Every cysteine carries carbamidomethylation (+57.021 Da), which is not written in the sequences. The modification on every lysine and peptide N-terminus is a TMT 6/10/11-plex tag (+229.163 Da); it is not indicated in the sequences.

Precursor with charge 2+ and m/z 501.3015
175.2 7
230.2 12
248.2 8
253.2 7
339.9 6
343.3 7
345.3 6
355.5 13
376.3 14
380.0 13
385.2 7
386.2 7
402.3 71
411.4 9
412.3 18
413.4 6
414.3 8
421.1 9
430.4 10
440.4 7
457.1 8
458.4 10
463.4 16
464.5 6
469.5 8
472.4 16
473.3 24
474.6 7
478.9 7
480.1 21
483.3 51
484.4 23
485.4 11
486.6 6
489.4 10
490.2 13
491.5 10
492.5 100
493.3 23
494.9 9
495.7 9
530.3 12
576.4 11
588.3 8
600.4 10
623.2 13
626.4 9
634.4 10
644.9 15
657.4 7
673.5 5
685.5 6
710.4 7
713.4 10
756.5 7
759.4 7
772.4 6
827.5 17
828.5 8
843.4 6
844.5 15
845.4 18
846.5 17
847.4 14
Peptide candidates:
1. LEAGLNR [likely, 65%]
2. another sequence or form [unlikely, 35%]
Neutral mass: 1000.588 Da
What each peak is:
175.2	y1
230.2	y4(2+)
343.3	b1
385.2	y3-NH3
402.3	y3
472.4	b2
492.5	precursor-H2O(2+)
530.3	y5
600.4	b4
685.5	a5
713.4	b5
827.5	b6
828.5	b6 M+1

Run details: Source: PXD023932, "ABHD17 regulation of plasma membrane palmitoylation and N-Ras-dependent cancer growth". Species sampled: Homo sapiens. The proteins had been digested by trypsin. Fragmentation = CID. MS2 resolution: low (0.5 m/z tolerance).